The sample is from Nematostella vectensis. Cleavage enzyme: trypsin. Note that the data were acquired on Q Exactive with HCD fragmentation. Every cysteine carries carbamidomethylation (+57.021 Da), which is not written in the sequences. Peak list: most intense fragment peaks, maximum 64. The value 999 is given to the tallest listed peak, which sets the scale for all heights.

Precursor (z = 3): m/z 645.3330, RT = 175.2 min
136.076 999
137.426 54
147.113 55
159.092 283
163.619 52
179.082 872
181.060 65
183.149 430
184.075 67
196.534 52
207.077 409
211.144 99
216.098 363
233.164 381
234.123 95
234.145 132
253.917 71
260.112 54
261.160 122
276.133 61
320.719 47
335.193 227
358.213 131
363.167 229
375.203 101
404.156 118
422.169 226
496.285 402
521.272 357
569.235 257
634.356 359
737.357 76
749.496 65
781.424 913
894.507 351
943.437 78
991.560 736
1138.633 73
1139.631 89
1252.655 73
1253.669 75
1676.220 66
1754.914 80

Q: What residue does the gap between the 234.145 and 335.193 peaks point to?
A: The difference is 101.048, which corresponds to threonine (T), residue mass 101.048.

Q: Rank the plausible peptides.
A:
1) [+43.0058]-YSQFINFPIFLWTSK, probability 90%

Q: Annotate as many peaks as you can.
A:
ion	m/z
y1	147.113
y2	234.145
y3	335.193
y4	521.272
y5	634.356
y6	781.424
y7	894.507
y8	991.560
y8^2+	496.285
y9	1138.633
b1	207.077
b3	422.169
b4	569.235
b7	943.437
b3-H2O	404.156
a1	179.082
PI-CO internal	183.149
PI internal	211.144
SQ internal	216.098
FI-CO internal	233.164
FI internal	261.160
QF internal	276.133
FPI internal	358.213
SQF internal	363.167
FIN internal	375.203
imm(Y)	136.076
y9 isotope	1139.631

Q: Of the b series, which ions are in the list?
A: b1, b3, b4 and b7.

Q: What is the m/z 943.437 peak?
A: The signal at m/z 943.437 is annotated b7: the first 7 residues (YSQFINF), charge 1+.

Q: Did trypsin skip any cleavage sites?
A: Zero missed sites.